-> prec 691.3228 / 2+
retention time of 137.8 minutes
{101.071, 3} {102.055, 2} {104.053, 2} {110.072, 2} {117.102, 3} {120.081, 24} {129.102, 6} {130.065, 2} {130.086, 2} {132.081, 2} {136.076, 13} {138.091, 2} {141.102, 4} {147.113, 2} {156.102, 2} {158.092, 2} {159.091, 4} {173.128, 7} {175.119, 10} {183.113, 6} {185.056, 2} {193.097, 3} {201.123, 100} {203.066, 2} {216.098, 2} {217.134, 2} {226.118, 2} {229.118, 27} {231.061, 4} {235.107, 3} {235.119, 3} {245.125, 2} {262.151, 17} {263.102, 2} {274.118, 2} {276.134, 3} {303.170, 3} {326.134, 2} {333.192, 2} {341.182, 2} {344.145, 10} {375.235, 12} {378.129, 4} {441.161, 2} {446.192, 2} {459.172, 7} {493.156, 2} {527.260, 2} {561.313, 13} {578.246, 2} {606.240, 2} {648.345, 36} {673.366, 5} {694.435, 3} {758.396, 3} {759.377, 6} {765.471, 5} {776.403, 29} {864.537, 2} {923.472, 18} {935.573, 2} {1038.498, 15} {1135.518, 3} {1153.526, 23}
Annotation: 175.119 = y1, 262.151 = y2, 375.235 = y3, 561.313 = y4, 648.345 = y5, 776.403 = y6, 923.472 = y7, 1038.498 = y8, 1153.526 = y9, 229.118 = b2, 344.145 = b3, 459.172 = b4, 606.240 = b5, 158.092 = y1-NH3, 245.125 = y2-NH3, 758.396 = y6-H2O, 759.377 = y6-NH3, 1135.518 = y9-H2O, 326.134 = b3-H2O, 441.161 = b4-H2O, 201.123 = a2, 578.246 = a5, 203.066 = internal DD-CO, 216.098 = internal QS, 231.061 = internal DD, 235.107 = internal DF-CO, 263.102 = internal DF, 274.118 = internal SW, 276.134 = internal FQ, 378.129 = internal DDF, 101.071 = imm Q, 120.081 = imm F, 159.091 = imm W
ID: DLDDFQSWLSR
Match confidence: 0.70
Also possible: EVDDFQSWLSR (0.20)
More than one sequence is compatible with the scan.

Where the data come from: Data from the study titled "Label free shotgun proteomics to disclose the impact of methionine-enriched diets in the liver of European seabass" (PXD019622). The sample derives from Dicentrarchus labrax. Experimental condition: material: liver; time: 85 days of feeding. Protease for the digest: trypsin. Mass spectrometer used: Q Exactive.